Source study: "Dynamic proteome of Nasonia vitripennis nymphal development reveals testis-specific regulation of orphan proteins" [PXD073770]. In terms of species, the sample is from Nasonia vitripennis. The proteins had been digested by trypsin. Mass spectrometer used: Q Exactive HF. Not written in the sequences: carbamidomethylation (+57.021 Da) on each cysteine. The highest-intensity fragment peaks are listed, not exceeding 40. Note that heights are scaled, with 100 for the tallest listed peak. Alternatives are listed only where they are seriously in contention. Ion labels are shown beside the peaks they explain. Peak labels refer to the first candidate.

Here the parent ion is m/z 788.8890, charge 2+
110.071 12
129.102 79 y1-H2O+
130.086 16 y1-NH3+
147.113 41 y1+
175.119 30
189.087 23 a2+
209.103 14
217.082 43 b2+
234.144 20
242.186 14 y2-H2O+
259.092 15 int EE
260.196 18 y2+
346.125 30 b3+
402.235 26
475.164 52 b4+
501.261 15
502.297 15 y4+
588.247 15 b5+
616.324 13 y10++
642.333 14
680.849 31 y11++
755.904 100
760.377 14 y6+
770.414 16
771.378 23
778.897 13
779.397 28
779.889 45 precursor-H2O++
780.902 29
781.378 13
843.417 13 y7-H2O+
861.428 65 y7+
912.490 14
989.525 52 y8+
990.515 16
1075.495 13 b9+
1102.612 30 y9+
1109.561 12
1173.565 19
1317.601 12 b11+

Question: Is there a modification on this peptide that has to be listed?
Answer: The answer is no.

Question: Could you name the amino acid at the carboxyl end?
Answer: The residue is lysine (K).

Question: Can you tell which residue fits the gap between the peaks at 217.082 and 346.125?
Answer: A difference of 129.043 is observed; it matches glutamate (E), residue mass 129.043.

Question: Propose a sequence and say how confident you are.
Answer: SEEELKTEENQLK
Match confidence: 0.99

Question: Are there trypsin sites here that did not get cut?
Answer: 1, on the C-terminal side of K6.

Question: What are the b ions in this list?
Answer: b2, b3, b4, b5, b9 and b11.

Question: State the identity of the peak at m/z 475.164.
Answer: The ion b4+ accounts for m/z 475.164: the first 4 residues (SEEE), charge 1+.

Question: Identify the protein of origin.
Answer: Apoptosis inhibitor 5 (A0A7M7Q944), residues 394 to 406.